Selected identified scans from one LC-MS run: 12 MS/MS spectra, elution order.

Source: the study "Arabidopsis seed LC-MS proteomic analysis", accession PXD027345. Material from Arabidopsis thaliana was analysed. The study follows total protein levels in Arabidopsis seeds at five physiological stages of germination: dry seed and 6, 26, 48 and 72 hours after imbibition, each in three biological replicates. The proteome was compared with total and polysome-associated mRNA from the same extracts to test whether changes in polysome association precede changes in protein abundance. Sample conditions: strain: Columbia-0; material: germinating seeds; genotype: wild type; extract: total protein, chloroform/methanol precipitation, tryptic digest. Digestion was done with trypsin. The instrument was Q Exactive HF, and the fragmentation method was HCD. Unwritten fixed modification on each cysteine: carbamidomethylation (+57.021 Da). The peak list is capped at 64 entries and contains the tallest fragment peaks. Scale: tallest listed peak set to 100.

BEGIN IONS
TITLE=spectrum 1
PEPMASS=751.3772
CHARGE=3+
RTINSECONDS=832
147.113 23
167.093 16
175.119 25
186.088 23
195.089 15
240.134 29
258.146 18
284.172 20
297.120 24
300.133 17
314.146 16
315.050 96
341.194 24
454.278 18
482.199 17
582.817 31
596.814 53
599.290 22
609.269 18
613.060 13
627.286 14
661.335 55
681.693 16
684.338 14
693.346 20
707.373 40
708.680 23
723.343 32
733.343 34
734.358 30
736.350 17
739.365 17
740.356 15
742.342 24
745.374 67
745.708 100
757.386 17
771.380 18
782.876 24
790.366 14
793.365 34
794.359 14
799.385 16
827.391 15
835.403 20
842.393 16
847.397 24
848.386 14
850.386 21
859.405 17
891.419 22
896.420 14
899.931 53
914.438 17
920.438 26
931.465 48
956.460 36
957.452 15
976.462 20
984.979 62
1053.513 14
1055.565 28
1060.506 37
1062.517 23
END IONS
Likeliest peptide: GGQTRKEQLGHEGYQEIGHK (0.99)
Modified residues: none; Calculated monoisotopic mass: 2251.1094 Da; Mass error: +0.2 ppm; Share of listed intensity explained: 53%; Bonds covered: 11 of 19; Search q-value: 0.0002
Interpreted peaks: y1+ = 147.113; internal GH-CO = 167.093; internal GQ = 186.088; internal GH = 195.089; internal KE-H2O = 240.134; internal KE = 258.146; y2+ = 284.172; y3+ = 341.194; y4+ = 454.278; b11++ = 596.814; y10++ = 599.290; b12++ = 661.335; y12++ = 684.338; y13-H2O++ = 739.365; precursor-H2O+++ = 745.374; precursor-NH3+++ = 745.708; b7+ = 757.386; b14++ = 771.380; b15++ = 835.403; b16-NH3++ = 891.419; b16++ = 899.931; y8-NH3+ = 914.438; y8+ = 931.465; b17++ = 956.460; b18-NH3++ = 976.462; b18++ = 984.979; b19++ = 1053.513; b10+ = 1055.565; y9+ = 1060.506

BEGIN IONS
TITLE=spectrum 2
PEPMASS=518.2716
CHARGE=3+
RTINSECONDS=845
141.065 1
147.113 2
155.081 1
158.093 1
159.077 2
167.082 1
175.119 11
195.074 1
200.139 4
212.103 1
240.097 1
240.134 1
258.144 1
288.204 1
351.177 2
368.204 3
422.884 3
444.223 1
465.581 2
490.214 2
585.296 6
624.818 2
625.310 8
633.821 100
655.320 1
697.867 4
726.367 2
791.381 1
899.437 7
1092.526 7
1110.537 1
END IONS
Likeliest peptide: SAKPGGRPFGGPPGDR (0.90)
Modified residues: none; Calculated monoisotopic mass: 1551.7906 Da; Mass error: +1.5 ppm; Share of listed intensity explained: 87%; Bonds covered: 7 of 15; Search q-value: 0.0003
Interpreted peaks: b2-H2O+ = 141.065; internal PG = 155.081; y1-NH3+ = 158.093; b2+ = 159.077; y1+ = 175.119; internal AK = 200.139; internal PGG = 212.103; internal PGGR = 368.204; y13+++ = 422.884; y4+ = 444.223; y14+++ = 465.581; y12++ = 585.296; y13-H2O++ = 624.818; y13-NH3++ = 625.310; y13++ = 633.821; y7+ = 655.320; y14++ = 697.867; y9+ = 899.437

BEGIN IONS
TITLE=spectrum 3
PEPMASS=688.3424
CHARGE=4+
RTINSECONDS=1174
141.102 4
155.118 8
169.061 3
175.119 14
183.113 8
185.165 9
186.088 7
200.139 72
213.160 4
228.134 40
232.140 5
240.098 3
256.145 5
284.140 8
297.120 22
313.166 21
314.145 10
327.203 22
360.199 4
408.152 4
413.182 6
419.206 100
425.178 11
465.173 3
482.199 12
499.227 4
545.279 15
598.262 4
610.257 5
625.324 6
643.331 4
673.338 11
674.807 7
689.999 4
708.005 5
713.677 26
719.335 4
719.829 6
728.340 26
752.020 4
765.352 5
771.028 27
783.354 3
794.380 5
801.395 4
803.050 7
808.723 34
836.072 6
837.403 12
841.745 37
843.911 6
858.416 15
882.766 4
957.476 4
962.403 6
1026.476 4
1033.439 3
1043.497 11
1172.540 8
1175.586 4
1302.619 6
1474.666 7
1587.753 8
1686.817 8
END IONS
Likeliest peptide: NIVIGDAPVRTHEHGTTDPDYMRR (0.90)
Modified residues: none; Calculated monoisotopic mass: 2749.3354 Da; Mass error: +1.8 ppm; Share of listed intensity explained: 59%; Bonds covered: 10 of 23; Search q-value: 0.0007
Interpreted peaks: y1+ = 175.119; internal IV-CO = 185.165; a2+ = 200.139; internal IV = 213.160; b2+ = 228.134; y4++ = 313.166; b3+ = 327.203; y6++ = 419.206; internal EHGT = 425.178; y4+ = 625.324; y11++ = 674.807; y17+++ = 689.999; y18+++ = 713.677; y19+++ = 752.020; y20+++ = 771.028; y21+++ = 808.723; y6+ = 837.403; y22+++ = 841.745; b18++ = 957.476

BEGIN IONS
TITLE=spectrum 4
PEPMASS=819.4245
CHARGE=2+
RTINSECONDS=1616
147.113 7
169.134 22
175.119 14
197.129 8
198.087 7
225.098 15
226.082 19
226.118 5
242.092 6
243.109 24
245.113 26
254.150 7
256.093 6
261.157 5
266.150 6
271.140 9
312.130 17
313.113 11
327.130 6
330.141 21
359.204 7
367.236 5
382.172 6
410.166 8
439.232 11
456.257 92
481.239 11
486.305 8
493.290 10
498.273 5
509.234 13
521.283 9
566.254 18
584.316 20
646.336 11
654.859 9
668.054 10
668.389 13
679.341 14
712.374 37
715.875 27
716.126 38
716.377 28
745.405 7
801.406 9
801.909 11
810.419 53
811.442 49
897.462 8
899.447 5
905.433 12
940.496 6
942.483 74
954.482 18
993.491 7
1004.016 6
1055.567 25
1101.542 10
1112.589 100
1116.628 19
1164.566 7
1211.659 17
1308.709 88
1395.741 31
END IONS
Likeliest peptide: QNSPVGLMVQQPPSR (0.99)
Modified residues: none; Calculated monoisotopic mass: 1636.8355 Da; Mass error: -0.7 ppm; Share of listed intensity explained: 69%; Bonds covered: 12 of 14; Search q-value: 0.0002
Interpreted peaks: internal PV-CO = 169.134; y1+ = 175.119; internal PV = 197.129; b2-H2O+ = 225.098; b2-NH3+ = 226.082; internal QP = 226.118; b2+ = 243.109; internal PVG = 254.150; b3-H2O+ = 312.130; b3-NH3+ = 313.113; b3+ = 330.141; y3+ = 359.204; internal PVGL = 367.236; b4-NH3+ = 410.166; y4-NH3+ = 439.232; y4+ = 456.257; internal PVGLM = 498.273; b5-NH3+ = 509.234; b6-NH3+ = 566.254; y5+ = 584.316; y12++ = 654.859; b7-NH3+ = 679.341; y6+ = 712.374; precursor-H2O++ = 810.419; y7+ = 811.442; y8+ = 942.483; y9+ = 1055.567; y10+ = 1112.589; y11+ = 1211.659; y12+ = 1308.709; y13+ = 1395.741

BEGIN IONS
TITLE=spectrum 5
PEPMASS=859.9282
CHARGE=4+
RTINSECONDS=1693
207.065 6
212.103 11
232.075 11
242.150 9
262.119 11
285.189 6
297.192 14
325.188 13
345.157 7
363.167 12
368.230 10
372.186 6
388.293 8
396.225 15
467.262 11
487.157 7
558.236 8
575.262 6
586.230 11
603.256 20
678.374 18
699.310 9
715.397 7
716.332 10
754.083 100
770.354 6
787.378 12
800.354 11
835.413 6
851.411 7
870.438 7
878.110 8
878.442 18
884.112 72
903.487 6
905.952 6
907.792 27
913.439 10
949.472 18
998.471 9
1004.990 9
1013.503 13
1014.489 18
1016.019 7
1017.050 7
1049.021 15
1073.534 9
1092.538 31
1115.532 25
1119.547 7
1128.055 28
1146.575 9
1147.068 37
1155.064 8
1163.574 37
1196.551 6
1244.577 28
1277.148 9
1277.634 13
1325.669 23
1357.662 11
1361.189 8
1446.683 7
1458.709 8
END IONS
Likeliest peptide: ACGTNVIAPGGIAASAQSAANHNATIDRDEDKIK (0.90)
Modified residues: only the fixed ones; Calculated monoisotopic mass: 3435.6801 Da; Mass error: +1.0 ppm; Share of listed intensity explained: 52%; Bonds covered: 16 of 33; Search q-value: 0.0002
Interpreted peaks: internal PGG = 212.103; b2+ = 232.075; internal GIA = 242.150; internal PGGI = 325.188; internal GTNV = 372.186; y3+ = 388.293; internal PGGIA = 396.225; internal PGGIAA = 467.262; b5-NH3+ = 487.157; a6+ = 575.262; b6-NH3+ = 586.230; b6+ = 603.256; b7-NH3+ = 699.310; b8-NH3+ = 770.354; b8+ = 787.378; y15++ = 870.438; y26+++ = 884.112; y7+ = 903.487; y16++ = 905.952; y27+++ = 907.792; y17++ = 949.472; b11+ = 998.471; y18-NH3++ = 1004.990; y18++ = 1013.503; y19++ = 1049.021; y20++ = 1092.538; y21-NH3++ = 1119.547; y21++ = 1128.055; y22-NH3++ = 1155.064; y22++ = 1163.574; y25++ = 1277.148; y26++ = 1325.669; y27++ = 1361.189

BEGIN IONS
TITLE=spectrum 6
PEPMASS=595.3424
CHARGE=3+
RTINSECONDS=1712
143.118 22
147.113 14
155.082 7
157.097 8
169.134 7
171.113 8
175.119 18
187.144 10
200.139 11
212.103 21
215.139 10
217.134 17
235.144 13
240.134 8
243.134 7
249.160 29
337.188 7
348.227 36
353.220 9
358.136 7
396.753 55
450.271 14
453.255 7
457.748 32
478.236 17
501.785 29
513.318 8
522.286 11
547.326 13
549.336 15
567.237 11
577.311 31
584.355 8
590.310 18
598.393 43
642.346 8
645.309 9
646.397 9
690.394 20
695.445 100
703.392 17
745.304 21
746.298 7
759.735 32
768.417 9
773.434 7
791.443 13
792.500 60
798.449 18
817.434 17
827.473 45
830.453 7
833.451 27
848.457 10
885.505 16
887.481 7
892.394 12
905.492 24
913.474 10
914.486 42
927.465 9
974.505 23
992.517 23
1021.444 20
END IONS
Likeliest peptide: SGPVHVLTGGSPPPAALVK (0.99)
Modified residues: none; Calculated monoisotopic mass: 1782.9992 Da; Mass error: +3.4 ppm; Share of listed intensity explained: 49%; Bonds covered: 12 of 18; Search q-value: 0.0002
Interpreted peaks: y1+ = 147.113; internal GP = 155.082; internal LT-CO = 187.144; internal LT = 215.139; internal PAA = 240.134; internal PPAA = 337.188; y7++ = 348.227; internal PAAL = 353.220; y8++ = 396.753; internal PPAAL = 450.271; b5+ = 478.236; y17+++ = 547.326; internal PPAALV = 549.336; b6+ = 577.311; y6+ = 598.393; b14++ = 642.346; b7+ = 690.394; y7+ = 695.445; b8-H2O+ = 773.434; b8+ = 791.443; y8+ = 792.500; b9-H2O+ = 830.453; b9+ = 848.457; b10-H2O+ = 887.481; b10+ = 905.492; b11-H2O+ = 974.505; b11+ = 992.517

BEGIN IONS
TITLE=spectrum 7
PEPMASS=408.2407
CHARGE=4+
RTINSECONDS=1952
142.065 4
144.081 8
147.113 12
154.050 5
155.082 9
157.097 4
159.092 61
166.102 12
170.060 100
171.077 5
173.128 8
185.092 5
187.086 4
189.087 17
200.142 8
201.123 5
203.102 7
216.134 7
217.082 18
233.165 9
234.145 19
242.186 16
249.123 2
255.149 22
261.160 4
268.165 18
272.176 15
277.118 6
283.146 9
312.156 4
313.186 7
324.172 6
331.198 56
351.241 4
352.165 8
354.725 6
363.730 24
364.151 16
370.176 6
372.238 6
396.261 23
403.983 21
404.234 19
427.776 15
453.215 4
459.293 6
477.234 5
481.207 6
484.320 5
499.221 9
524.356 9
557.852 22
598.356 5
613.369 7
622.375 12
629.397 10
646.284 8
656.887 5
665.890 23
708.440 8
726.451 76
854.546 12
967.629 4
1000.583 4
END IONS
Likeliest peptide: WLSEFLKPGLKPSK (0.99)
Modified residues: none; Calculated monoisotopic mass: 1628.9290 Da; Mass error: +2.9 ppm; Share of listed intensity explained: 72%; Bonds covered: 11 of 13; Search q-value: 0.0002
Interpreted peaks: y1+ = 147.113; internal PG = 155.082; y3-H2O++ = 157.097; W immonium = 159.092; y3++ = 166.102; internal LS-CO = 173.128; internal PS = 185.092; internal SE-CO = 189.087; internal LS = 201.123; y2-H2O+ = 216.134; internal SE = 217.082; internal FL-CO = 233.165; y2+ = 234.145; internal LK = 242.186; internal EF-CO = 249.123; internal FL = 261.160; internal PGL = 268.165; a2+ = 272.176; internal EF = 277.118; y3-H2O+ = 313.186; y3+ = 331.198; y7-H2O++ = 354.725; y7++ = 363.730; internal SEF = 364.151; y10+++ = 372.238; internal LKPG = 396.261; precursor-NH3++++ = 403.983; precursor-NH3++++ isotope = 404.234; y8++ = 427.776; y4+ = 459.293; internal LSEF = 477.234; y9++ = 484.320; y10++ = 557.852; y11-H2O++ = 613.369; y11++ = 622.375; y6+ = 629.397; y12-H2O++ = 656.887; y12++ = 665.890; y7-H2O+ = 708.440; y7+ = 726.451; y8+ = 854.546; y9+ = 967.629

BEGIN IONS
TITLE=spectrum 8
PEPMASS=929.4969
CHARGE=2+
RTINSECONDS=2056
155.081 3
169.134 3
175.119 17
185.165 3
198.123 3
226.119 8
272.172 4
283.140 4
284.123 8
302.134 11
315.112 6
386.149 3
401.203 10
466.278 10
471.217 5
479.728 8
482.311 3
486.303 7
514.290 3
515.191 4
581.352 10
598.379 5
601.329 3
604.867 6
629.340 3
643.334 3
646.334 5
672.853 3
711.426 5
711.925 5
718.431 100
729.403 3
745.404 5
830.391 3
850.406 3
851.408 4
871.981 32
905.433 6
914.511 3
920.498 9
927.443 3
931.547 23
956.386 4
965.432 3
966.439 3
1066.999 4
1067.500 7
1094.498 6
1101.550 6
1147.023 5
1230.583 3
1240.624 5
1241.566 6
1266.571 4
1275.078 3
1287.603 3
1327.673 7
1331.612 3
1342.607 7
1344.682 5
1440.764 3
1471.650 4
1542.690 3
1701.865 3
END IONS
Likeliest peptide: DSVVLSGGPDYAVPLGRR (0.90)
Modified residues: none; Calculated monoisotopic mass: 1856.9745 Da; Mass error: +2.6 ppm; Share of listed intensity explained: 33%; Bonds covered: 8 of 17; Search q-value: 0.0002
Interpreted peaks: y1+ = 175.119; b3-H2O+ = 284.123; b3+ = 302.134; b4+ = 401.203; b5+ = 514.290; y5-NH3+ = 581.352; y5+ = 598.379; y12++ = 629.340; y13++ = 672.853; y14++ = 729.403; y17++ = 871.981; y8-NH3+ = 914.511; precursor-H2O++ = 920.498; b10+ = 927.443; y8+ = 931.547; y13-NH3+ = 1327.673; y14-NH3+ = 1440.764

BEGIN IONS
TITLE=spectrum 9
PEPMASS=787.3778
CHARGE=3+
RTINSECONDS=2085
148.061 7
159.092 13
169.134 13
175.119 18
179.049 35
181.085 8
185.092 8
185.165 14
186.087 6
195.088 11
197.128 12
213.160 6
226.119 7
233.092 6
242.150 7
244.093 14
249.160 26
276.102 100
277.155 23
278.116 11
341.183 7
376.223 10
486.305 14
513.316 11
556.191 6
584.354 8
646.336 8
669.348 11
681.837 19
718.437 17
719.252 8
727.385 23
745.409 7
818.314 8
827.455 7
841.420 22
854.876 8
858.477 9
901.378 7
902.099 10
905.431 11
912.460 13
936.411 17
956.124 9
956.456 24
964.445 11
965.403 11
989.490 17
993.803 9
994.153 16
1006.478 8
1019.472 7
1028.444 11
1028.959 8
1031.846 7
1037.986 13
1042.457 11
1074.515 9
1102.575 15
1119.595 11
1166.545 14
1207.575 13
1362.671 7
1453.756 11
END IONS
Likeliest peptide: YIVIYGGEEEPHELMHMGAGK (0.90)
Modified residues: none; Calculated monoisotopic mass: 2359.0977 Da; Mass error: +5.9 ppm; Share of listed intensity explained: 11%; Bonds covered: 5 of 20; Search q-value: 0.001
Interpreted peaks: a2+ = 249.160; b2+ = 277.155; b3+ = 376.223; y16++ = 854.876; y17++ = 936.411; y11+ = 1207.575

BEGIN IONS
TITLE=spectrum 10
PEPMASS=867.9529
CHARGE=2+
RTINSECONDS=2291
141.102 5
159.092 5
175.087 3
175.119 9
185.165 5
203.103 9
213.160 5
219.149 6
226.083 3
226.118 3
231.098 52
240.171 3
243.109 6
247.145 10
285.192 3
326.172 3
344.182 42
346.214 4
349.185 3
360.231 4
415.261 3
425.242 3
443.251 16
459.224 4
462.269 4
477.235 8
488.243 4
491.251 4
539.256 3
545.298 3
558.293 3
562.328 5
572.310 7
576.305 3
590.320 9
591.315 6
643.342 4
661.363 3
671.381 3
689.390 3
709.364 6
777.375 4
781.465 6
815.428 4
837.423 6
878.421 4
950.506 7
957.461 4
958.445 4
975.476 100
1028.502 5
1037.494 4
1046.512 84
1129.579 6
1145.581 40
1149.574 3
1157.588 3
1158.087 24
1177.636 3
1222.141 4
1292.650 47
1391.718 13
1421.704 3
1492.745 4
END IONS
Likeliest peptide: TEIVFVAPTGEEISSR (0.99)
Modified residues: none; Calculated monoisotopic mass: 1733.8836 Da; Mass error: +4.4 ppm; Share of listed intensity explained: 77%; Bonds covered: 12 of 15; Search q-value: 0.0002
Interpreted peaks: y1+ = 175.119; internal IV-CO = 185.165; a2+ = 203.103; internal IV = 213.160; internal VF-CO = 219.149; b2+ = 231.098; internal VF = 247.145; b3-H2O+ = 326.172; b3+ = 344.182; internal VFV = 346.214; y3+ = 349.185; internal IVF = 360.231; b4-H2O+ = 425.242; b4+ = 443.251; y4+ = 462.269; y9++ = 488.243; a5+ = 562.328; b5-H2O+ = 572.310; b5+ = 590.320; y5+ = 591.315; b6-H2O+ = 671.381; b6+ = 689.390; y7+ = 777.375; y8+ = 878.421; y9-H2O+ = 957.461; y9-NH3+ = 958.445; y9+ = 975.476; y10-H2O+ = 1028.502; y10+ = 1046.512; y11+ = 1145.581; y12+ = 1292.650; y13+ = 1391.718

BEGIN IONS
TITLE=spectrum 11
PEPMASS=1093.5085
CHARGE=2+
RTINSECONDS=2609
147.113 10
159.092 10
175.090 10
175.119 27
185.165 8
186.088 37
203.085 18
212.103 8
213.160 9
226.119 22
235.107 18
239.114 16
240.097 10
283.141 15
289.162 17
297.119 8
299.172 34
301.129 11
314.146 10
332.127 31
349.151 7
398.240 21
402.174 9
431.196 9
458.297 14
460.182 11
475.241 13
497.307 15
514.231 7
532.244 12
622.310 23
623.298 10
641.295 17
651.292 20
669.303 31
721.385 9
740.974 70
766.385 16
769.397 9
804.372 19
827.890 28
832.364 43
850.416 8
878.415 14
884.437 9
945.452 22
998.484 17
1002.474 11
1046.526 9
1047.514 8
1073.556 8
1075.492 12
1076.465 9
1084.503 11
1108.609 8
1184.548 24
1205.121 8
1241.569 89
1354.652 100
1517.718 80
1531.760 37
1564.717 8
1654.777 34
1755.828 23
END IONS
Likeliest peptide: AMEVTHYLGGENYVFWGGR (0.99)
Modified residues: none; Calculated monoisotopic mass: 2185.0051 Da; Mass error: -1.2 ppm; Share of listed intensity explained: 62%; Bonds covered: 15 of 18; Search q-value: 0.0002
Interpreted peaks: W immonium = 159.092; a2+ = 175.090; y1+ = 175.119; b2+ = 203.085; internal TH = 239.114; y3+ = 289.162; internal HY = 301.129; b3+ = 332.127; internal THY = 402.174; b4+ = 431.196; y4+ = 475.241; b5-H2O+ = 514.231; b5+ = 532.244; y5+ = 622.310; b6-H2O+ = 651.292; b6+ = 669.303; y6+ = 721.385; a7+ = 804.372; y14++ = 827.890; b7+ = 832.364; y15++ = 878.415; y7+ = 884.437; b8+ = 945.452; y8+ = 998.484; b9+ = 1002.474; precursor-H2O++ = 1084.503; y10+ = 1184.548; y11+ = 1241.569; y12+ = 1354.652; y13+ = 1517.718; b14+ = 1564.717; y14+ = 1654.777; y15+ = 1755.828

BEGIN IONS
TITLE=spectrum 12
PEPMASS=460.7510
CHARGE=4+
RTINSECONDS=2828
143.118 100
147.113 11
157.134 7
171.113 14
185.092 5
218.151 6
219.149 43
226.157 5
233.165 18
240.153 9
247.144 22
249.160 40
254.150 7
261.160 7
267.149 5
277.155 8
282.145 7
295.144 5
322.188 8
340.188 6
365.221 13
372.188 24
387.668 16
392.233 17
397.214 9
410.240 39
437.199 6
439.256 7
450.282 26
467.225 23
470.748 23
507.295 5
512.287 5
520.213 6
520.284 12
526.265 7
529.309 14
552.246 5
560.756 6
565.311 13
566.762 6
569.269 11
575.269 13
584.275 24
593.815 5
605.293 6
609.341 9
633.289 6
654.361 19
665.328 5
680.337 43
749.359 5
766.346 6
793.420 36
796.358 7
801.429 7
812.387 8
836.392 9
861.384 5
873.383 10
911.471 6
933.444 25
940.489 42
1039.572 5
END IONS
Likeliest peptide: KPPSPFFVFLDDFRK (0.99)
Modified residues: none; Calculated monoisotopic mass: 1838.9719 Da; Mass error: +1.6 ppm; Share of listed intensity explained: 36%; Bonds covered: 11 of 14; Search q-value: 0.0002
Interpreted peaks: y1+ = 147.113; b2+ = 226.157; b5++ = 254.150; internal PPS = 282.145; b4-H2O+ = 392.233; y6++ = 397.214; b4+ = 410.240; y3+ = 450.282; y7++ = 470.748; b5+ = 507.295; y8++ = 520.284; internal PPSPF = 526.265; y4+ = 565.311; y9++ = 593.815; b6+ = 654.361; y5+ = 680.337; y6+ = 793.420; b7+ = 801.429; y7+ = 940.489